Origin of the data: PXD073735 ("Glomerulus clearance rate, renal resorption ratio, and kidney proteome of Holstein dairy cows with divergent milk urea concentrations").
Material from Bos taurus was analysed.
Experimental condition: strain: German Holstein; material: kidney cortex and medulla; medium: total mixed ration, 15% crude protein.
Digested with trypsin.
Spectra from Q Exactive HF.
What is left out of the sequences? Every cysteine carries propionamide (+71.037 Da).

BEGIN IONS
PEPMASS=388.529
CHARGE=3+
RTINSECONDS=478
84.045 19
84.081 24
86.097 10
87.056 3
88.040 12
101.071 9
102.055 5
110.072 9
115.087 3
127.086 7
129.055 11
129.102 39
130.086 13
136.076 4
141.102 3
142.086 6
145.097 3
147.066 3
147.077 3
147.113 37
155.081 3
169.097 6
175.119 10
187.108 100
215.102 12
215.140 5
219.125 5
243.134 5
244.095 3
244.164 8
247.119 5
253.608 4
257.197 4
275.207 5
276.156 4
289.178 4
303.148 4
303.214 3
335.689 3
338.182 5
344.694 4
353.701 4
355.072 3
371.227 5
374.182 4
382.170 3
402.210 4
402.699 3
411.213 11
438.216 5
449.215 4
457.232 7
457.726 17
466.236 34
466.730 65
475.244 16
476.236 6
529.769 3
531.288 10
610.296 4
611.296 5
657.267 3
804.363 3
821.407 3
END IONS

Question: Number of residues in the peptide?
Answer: Length: 9 residues.

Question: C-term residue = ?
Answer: Lysine, symbol K.

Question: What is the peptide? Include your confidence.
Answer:
1. DVQDECKKK (99%)

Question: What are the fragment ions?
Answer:
* 84.045 = E-H2O immonium
* 84.081 = K-NH3 immonium
* 88.040 = a1
* 101.071 = Q immonium
* 102.055 = E immonium
* 129.102 = y1-H2O
* 130.086 = y1-NH3
* 147.113 = y1
* 187.108 = a2
* 215.102 = b2
* 257.197 = y2-H2O
* 275.207 = y2
* 289.178 = y4++
* 303.148 = internal CK
* 344.694 = y5-H2O++
* 353.701 = y5++
* 402.210 = y6-H2O++
* 402.699 = y6-NH3++
* 411.213 = y6++
* 466.236 = y7-H2O++
* 466.730 = y7-NH3++
* 475.244 = y7++

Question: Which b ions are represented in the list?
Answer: b2.

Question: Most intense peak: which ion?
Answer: Assignment for m/z 187.108: a2, i.e. the first 2 residues (DV), charge 1+, minus CO.